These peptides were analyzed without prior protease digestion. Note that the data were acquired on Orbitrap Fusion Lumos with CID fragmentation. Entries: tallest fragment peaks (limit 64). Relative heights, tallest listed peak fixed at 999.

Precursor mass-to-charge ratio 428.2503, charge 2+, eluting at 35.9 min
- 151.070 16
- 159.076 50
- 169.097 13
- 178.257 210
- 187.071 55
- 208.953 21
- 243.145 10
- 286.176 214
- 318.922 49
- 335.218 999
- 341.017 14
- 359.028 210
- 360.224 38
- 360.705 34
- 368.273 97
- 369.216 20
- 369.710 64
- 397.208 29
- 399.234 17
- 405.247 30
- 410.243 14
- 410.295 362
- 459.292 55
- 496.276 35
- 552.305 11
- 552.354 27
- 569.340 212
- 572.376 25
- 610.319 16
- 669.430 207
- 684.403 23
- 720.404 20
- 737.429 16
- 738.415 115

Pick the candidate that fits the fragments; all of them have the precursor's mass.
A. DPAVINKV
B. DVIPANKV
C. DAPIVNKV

DAPIVNKV, listed as C. Series b and y, matched ions: 6 for A, 5 for B and 11 for C.

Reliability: 99%
What each peak is:
y3	360.224
y4	459.292
y5	572.376
y6	669.430
y6 2+	335.218
b2	187.071
b4	397.208
b5	496.276
b6	610.319
b7	738.415
b7 2+	369.710
b7-H2O	720.404
b7-H2O 2+	360.705
a2	159.076
a4	369.216
AP internal	169.097
NK internal	243.145
PIVNK internal	552.354